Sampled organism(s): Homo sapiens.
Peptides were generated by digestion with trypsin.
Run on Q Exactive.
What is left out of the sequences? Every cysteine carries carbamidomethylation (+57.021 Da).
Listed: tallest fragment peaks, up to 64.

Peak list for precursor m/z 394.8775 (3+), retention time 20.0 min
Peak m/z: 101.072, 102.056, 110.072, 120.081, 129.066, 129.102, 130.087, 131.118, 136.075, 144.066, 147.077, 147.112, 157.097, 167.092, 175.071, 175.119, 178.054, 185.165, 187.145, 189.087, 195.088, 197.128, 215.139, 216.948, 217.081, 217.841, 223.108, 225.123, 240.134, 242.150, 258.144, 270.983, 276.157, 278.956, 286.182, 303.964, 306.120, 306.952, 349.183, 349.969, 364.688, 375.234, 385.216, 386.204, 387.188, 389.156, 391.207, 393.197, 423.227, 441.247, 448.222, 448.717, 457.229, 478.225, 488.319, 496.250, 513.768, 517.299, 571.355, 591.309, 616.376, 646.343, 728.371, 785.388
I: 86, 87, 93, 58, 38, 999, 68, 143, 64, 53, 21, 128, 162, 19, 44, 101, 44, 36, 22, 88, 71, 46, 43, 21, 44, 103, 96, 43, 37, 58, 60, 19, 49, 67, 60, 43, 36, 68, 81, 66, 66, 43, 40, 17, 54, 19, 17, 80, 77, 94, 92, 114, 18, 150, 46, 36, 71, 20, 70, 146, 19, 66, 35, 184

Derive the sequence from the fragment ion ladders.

The precursor at m/z 394.8775, charge 3+, has a neutral mass of 1181.611 Da.

y ions read from the C-terminal end; the starting point is water plus a proton (19.018):
y1 175.119: +156.101 = R
y3 349.183: +174.064 = perhaps S + S
y4 478.225: +129.042 = E
y5 591.309: +113.084 = L/I
y6 728.371: +137.062 = H
y7 785.388: +57.017 = G
Gap from the last y ion to MH+: 397.23 = an unassigned stretch

Together the steps give <397.23>GHLE<174.064>R, with each open stretch written as its mass. Any L could be I.

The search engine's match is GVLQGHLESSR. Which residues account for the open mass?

397.23 Da is GVLQ, whose residues add up to 397.233.
174.064 Da is SS, whose residues add up to 174.064.
Total: 1181.615 Da calculated, 1181.611 Da from the precursor.

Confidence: almost certain, 99%
Ions assigned: Q immonium 101.072; E immonium 102.056; H immonium 110.072; a2 129.102; int. SS-CO 147.077; b2 157.097; int. GH-CO 167.092; int. SS 175.071; y1 175.119; int. ES-CO 189.087; int. GH 195.088; int. ES 217.081; int. LQ 242.150; y3 349.183; y6++ 364.688; y7++ 393.197; y8-H2O++ 448.222; y8-NH3++ 448.717; y8++ 457.229; y4 478.225; b10-NH3++ 496.250; y9++ 513.768; y5 591.309; y6 728.371; y7 785.388